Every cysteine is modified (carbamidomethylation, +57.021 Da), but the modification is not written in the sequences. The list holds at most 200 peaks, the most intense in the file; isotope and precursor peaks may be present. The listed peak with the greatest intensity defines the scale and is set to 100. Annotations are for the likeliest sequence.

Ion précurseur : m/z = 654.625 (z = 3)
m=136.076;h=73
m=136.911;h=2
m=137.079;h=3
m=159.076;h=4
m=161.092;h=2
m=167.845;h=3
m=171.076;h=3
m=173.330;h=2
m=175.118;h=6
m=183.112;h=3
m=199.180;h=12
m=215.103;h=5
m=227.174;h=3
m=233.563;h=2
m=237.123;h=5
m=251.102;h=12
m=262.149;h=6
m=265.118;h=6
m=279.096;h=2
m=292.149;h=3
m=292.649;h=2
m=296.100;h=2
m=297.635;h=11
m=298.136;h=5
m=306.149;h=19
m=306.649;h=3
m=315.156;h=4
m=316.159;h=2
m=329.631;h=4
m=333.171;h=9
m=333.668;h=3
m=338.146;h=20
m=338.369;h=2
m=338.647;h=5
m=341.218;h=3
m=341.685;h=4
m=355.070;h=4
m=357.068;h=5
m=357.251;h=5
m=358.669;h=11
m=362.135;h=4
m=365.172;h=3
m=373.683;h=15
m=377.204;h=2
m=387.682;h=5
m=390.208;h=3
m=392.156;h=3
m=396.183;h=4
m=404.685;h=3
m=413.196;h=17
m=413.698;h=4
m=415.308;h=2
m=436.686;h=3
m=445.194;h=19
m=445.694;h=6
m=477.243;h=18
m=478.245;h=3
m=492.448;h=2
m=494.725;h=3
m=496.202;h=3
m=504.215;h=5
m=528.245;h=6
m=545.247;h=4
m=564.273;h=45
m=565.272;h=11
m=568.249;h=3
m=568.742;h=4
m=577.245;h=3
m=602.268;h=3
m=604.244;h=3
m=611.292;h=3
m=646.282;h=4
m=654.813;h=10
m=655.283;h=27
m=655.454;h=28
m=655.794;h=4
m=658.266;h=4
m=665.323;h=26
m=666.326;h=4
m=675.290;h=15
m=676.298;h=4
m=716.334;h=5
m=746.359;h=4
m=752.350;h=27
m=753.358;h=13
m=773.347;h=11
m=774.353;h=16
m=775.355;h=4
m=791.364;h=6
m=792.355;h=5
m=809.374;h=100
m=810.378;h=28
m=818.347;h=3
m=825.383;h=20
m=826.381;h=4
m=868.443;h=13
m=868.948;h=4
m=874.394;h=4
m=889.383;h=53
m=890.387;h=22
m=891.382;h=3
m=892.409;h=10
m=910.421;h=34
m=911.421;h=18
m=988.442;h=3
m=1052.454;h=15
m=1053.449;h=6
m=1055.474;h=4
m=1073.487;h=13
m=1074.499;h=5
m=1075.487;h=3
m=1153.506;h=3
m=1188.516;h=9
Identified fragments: 175.118 y1 | 262.149 y2 | 390.208 y3 | 477.243 y4 | 564.273 y5 | 665.323 y6 | 333.171 y6^2 | 752.350 y7 | 809.374 y8 | 910.421 y9 | 1073.487 y10 | 1188.516 y11 | 528.245 b5 | 675.290 b6 | 338.146 b6^2 | 774.353 b7 | 387.682 b7^2 | 889.383 b8 | 445.194 b8^2 | 1052.454 b9 | 1153.506 b10 | 577.245 b10^2 | 791.364 y8-18 | 792.355 y8-17 | 396.183 y8-18^2 | 892.409 y9-18 | 1055.474 y10-18 | 611.292 b6-64 | 658.266 b6-17 | 329.631 b6-17^2 | 825.383 b8-64 | 436.686 b8-17^2 | 988.442 b9-64 | 568.249 b10-18^2 | 568.742 b10-17^2 | 746.359 a7 | 159.076 internal TG | 215.103 internal VD | 237.123 internal YT-28 | 251.102 internal DY-28 | 265.118 internal YT | 279.096 internal DY | 362.135 internal M(+15.99)VD | 136.076 imm. Y | 137.079 imm. Y M+1 | 338.647 b6^2 M+1 | 445.694 b8^2 M+1 | 478.245 y4 M+1 | 565.272 y5 M+1 | 666.326 y6 M+1 | 676.298 b6 M+1 | 753.358 y7 M+1 | 775.355 b7 M+1 | 810.378 y8 M+1 | 826.381 b8-64 M+1 | 890.387 b8 M+1 | 911.421 y9 M+1 | 1053.449 b9 M+1 | 1074.499 y10 M+1
Sequences that fit: {"AGRENM(+15.99)VDYTGSTSSQSR": "99%"}
Formula: C76H124N26O33S
Calculated mass: 1960.8545 Da
Intensity explained: 71%
Bond coverage: 13 of 17
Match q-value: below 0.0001
Protein: Doublecortin domain-containing protein (TRIADDRAFT_54943, B3RTF1)
Protein positions: 37-54
Order not shown by the fragments: A1-N5

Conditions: The analysed material came from Trichoplax sp. H2. Sample conditions: material: whole animals. Cleavage enzyme: trypsin. The fragmentation method was HCD, and the measurements were made on Q Exactive.